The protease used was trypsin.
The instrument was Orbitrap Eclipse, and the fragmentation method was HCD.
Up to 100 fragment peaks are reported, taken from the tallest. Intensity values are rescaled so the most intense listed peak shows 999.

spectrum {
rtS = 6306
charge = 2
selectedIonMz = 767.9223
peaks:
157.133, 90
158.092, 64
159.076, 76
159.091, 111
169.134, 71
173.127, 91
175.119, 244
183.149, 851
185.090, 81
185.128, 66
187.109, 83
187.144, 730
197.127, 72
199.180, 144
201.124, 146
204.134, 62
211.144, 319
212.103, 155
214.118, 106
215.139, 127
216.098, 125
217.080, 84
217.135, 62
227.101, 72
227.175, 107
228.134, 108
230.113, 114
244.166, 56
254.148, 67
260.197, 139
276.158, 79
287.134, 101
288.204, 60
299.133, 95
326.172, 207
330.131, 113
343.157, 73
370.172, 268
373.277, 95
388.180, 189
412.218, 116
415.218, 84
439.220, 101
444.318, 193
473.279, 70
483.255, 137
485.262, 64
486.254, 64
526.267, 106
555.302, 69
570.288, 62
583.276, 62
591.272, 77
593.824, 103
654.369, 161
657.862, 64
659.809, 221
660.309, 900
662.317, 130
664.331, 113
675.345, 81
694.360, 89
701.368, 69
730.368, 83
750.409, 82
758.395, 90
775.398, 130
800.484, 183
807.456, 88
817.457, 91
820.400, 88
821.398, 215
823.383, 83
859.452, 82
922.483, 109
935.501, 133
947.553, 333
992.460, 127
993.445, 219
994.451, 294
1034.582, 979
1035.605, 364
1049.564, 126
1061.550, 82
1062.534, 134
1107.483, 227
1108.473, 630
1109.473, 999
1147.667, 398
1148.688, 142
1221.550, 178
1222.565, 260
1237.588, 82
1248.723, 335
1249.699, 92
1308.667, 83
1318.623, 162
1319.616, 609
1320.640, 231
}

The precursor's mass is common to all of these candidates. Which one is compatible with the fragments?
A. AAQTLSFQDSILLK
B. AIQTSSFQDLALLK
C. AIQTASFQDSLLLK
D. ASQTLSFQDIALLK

Option D: ASQTLSFQDIALLK. How many b and y ions match? 3 for A, 7 for B, 4 for C and 11 for D.

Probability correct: 0.99
Annotated peaks:
| m/z | ion |
|---|---|
| 159.08 | b2 |
| 260.20 | y2 |
| 287.13 | b3 |
| 370.17 | b4-H2O |
| 373.28 | y3 |
| 388.18 | b4 |
| 444.32 | y4 |
| 483.26 | b5-H2O |
| 570.29 | b6-H2O |
| 800.48 | y7 |
| 947.55 | y8 |
| 1034.58 | y9 |
| 1147.67 | y10 |
| 1248.72 | y11 |